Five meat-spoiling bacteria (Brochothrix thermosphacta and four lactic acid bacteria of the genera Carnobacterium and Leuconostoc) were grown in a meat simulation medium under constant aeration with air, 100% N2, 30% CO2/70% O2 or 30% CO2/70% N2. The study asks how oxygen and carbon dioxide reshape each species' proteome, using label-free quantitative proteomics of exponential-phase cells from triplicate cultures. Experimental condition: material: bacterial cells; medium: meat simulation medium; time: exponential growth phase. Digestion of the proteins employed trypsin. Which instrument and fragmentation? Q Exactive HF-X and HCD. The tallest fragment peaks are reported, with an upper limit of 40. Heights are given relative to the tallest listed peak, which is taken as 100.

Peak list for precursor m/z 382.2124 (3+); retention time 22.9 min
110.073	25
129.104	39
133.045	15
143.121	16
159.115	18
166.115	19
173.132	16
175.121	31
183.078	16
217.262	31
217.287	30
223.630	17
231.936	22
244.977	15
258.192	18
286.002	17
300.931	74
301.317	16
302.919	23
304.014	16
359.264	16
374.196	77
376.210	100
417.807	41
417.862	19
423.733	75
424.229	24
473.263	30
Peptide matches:
  QAVVATEDRR, secure
Modifications: none
Molecular formula: C46H81N17O17
Bond coverage: 6 of 9
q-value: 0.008
Peak identities: 166.115 y2(2+); 175.121 y1; 183.078 b2-NH3; 223.630 y3(2+); 374.196 y6(2+); 376.210 p-H2O(3+); 423.733 y7(2+); 473.263 y8(2+)